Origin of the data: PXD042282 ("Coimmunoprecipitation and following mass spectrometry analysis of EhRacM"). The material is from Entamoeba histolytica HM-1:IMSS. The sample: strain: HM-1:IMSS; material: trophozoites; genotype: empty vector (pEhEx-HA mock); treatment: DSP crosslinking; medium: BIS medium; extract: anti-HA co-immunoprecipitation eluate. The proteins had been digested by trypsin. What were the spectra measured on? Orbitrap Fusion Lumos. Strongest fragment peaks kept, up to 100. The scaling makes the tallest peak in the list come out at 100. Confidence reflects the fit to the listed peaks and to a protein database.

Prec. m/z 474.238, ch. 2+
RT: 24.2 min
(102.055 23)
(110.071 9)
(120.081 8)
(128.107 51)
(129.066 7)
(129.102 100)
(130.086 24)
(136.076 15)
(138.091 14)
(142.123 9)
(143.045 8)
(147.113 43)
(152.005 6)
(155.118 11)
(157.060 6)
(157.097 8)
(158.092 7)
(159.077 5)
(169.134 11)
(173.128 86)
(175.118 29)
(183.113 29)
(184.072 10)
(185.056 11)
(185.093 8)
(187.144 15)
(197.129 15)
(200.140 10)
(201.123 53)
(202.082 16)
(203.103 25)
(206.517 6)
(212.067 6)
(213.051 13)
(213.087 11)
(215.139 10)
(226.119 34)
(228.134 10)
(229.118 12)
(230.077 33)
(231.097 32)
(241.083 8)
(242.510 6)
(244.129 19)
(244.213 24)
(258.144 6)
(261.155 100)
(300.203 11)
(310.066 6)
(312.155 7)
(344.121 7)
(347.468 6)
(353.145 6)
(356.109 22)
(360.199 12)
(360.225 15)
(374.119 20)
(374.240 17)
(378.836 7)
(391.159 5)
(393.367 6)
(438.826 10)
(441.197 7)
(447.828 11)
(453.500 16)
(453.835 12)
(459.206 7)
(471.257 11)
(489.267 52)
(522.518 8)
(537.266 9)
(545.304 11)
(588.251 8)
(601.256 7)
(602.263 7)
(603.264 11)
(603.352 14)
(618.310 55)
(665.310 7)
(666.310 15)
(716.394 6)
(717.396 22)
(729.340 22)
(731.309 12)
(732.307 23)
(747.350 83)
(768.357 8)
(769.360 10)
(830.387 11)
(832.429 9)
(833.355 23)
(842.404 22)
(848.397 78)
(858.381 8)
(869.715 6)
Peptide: VTEEDINK
Confidence: 0.99
Modifications: none; Monoisotopic mass: 946.4607 Da; Explained intensity: 49%; Cleavages seen: 7 of 7; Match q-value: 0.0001
Annotation: 102.055 (E immonium); 129.102 (y1-H2O); 130.086 (y1-NH3); 147.113 (y1); 173.128 (a2); 183.113 (b2-H2O); 201.123 (b2); 244.129 (y2-NH3); 261.155 (y2); 312.155 (b3-H2O); 356.109 (int. EED-H2O); 374.119 (int. EED); 374.240 (y3); 441.197 (b4-H2O); 459.206 (b4); 471.257 (y4-H2O); 489.267 (y4); 618.310 (y5); 729.340 (y6-H2O); 747.350 (y6); 830.387 (y7-H2O); 848.397 (y7)